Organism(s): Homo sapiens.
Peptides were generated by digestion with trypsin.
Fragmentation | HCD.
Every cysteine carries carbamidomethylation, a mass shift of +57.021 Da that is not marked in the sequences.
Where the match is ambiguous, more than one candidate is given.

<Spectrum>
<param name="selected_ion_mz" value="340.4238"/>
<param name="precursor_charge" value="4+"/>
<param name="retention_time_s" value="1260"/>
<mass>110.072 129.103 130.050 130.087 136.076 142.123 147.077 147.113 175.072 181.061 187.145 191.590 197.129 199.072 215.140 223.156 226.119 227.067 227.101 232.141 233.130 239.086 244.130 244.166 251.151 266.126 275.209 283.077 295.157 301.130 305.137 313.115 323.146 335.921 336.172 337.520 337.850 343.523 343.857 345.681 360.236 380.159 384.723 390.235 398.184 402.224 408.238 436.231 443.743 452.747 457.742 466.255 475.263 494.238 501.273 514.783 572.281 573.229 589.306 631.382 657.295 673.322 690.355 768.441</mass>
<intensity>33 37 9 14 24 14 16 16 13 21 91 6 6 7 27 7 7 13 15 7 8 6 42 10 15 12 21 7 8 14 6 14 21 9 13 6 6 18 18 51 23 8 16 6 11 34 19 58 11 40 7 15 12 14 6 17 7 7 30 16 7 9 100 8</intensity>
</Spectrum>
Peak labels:
m/z 147.113: y1 +K
m/z 275.209: y2 +K
m/z 390.235: y3 +D
m/z 631.382: y5 +LQ
m/z 768.441: y6 +H
m/z 384.723: y6(2+)
m/z 466.255: y7(2+) +Y
m/z 514.783: y8(2+) +P
m/z 343.523: y8(3+)
m/z 129.103: y1-18
m/z 130.087: y1-17
m/z 501.273: y4-17
m/z 457.742: y7-17(2+)
m/z 227.067: b2-17
m/z 313.115: b3-18
m/z 573.229: b5-18
m/z 335.921: prec-18(4+)
m/z 336.172: prec-17(4+)
m/z 398.184: PYH internal
m/z 494.238: HLQD internal
m/z 110.072: imm(H)
m/z 136.076: imm(Y)
m/z 343.857: y8(3+)+i
Interpretation: QDSPYHLQDKK (high, 99%)
PTMs: none; Chemical formula: C59H91N17O20; Calculated monoisotopic mass: 1357.6626 Da; Precursor error: +2.5 ppm; Matched intensity: 30%; Bonds covered: 7 of 10; Taxon: Homo sapiens; Neutral mass: 1357.666 Da; Order not fixed by the main ion series: Q1-S3, L7-Q8